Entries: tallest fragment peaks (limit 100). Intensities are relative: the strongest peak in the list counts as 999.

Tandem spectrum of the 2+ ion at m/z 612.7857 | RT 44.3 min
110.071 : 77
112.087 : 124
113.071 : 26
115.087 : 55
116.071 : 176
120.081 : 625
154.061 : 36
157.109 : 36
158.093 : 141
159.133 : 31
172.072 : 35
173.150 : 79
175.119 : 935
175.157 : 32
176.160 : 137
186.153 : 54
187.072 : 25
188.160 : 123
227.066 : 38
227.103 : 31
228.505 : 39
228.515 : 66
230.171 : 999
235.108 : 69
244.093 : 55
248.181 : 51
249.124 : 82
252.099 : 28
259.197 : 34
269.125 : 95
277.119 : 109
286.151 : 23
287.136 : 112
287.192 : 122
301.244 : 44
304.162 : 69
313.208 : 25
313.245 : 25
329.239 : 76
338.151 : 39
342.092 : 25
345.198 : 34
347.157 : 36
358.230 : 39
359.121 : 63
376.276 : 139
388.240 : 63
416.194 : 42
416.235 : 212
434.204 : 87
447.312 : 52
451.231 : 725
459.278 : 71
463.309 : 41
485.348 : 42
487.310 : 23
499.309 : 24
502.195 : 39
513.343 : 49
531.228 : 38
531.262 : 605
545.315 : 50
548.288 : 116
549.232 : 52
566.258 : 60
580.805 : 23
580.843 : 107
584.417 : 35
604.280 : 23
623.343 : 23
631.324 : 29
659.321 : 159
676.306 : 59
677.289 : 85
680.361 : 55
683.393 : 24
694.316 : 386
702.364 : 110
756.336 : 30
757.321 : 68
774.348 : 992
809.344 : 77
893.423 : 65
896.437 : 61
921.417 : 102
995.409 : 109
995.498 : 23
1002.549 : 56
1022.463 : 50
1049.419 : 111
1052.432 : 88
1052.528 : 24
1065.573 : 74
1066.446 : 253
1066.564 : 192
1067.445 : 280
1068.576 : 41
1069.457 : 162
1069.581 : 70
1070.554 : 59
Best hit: [TMT6plex]-GEDQDFER (0.99)
Elemental formula: C48[13C]4H78N13[15N]O20
Monoisotopic mass: 1223.5621 Da
Precursor mass error: -4.3 ppm
Cleavages seen: 7 of 7
Species: Saccharomyces cerevisiae
Fragment matches: 230.171 (tag ion), 774.348 (b5+), 175.119 (y1+), 451.231 (y3+), 120.081 (imm(F)), 531.262 (b3+), 694.316 (y5+), 416.235 (b2+), 659.321 (b4+), 158.093 (y1-NH3+), 112.087 (imm(R-NH3)), 287.192 (b1+), 287.136 (y2-NH3+), 277.119 (int FE), 921.417 (b6+), 434.204 (y3-NH3+), 677.289 (y5-NH3+), 249.124 (int FE-CO), 809.344 (y6+), 304.162 (y2+), 757.321 (b5-NH3+), 893.423 (a6+), 359.121 (int DQD), 388.240 (a2+), 566.258 (y4+), 676.306 (y5-H2O+), 244.093 (int DQ), 549.232 (y4-NH3+), 157.109 (y1-H2O+), 259.197 (a1+), 756.336 (b5-H2O+), 631.324 (a4+), 286.151 (y2-H2O+), 604.280 (parent-NH3++)

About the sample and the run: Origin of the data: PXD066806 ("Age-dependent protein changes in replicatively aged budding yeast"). Origin (species): Saccharomyces cerevisiae. Nuclei isolated with a kit, bead-beaten in urea buffer, reduced, alkylated, methanol/chloroform precipitated, trypsin digested, C18 desalted, TMT labelled and pooled; nano C18 LC, 2 h gradient, Q Exactive HF-X, HCD MS2. Sample details: strain: BY4743 (diploid); material: isolated nuclei. Digestion of the proteins employed trypsin.